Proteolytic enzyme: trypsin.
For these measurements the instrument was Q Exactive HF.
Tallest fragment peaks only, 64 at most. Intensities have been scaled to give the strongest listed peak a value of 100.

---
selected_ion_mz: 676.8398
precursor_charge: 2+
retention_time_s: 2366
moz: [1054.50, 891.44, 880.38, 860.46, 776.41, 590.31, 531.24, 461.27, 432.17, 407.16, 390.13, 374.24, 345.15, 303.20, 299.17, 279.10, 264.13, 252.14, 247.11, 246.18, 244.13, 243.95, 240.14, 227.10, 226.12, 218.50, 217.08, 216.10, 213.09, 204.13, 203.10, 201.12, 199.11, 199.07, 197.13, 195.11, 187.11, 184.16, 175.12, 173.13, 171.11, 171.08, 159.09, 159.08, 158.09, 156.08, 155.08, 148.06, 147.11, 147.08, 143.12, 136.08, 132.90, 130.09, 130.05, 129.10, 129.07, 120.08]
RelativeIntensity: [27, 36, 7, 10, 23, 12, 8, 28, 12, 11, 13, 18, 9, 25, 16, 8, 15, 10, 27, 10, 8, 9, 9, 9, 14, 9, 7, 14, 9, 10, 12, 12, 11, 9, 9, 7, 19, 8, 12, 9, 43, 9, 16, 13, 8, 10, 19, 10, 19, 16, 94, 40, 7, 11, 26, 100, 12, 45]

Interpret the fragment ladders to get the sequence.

Precursor record: m/z 676.8398 | charge 2+ | neutral mass 1351.665 Da.

From the C-terminus, the y series, with water plus one proton (19.018) as its origin:
y1 147.11: +128.09 = K
y2 246.18: +99.07 = V
y3 303.20: +57.02 = G
y4 374.24: +71.04 = A
y5 461.27: +87.03 = S
y6 590.31: +129.04 = E
y8 776.41: +186.10 = a gap that could be S + V
y9 891.44: +115.03 = D
y10 1054.50: +163.06 = Y
MH+ minus the last y ion: 298.17 = an unread stretch

From a start of one proton (1.007), the b ions read from the N-terminal end:
b2 171.11: +170.10 = a gap that could be A + V, or G + L/I
b3 299.17: +128.06 = Q

Together the steps give <gap 170.10>QYD<gap 186.10>ESAGVK, with each open stretch written as its mass.

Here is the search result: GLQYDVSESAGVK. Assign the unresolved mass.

GL accounts for the 170.10 gap (calc. 170.106).
VS accounts for the 186.10 gap (calc. 186.100).
The peptide's calculated mass is 1351.662 Da.

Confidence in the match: confident
Peak identities: 147.11: y1 +K, 246.18: y2 +V, 303.20: y3 +G, 374.24: y4 +A, 461.27: y5 +S, 590.31: y6 +E, 776.41: y8 +VS, 891.44: y9 +D, 1054.50: y10 +Y, 171.11: b2 +GL, 299.17: b3 +Q, 129.10: y1-H2O, 130.09: y1-NH3, 143.12: a2, 216.10: internal SAG, 407.16: internal QYD, 136.08: imm Y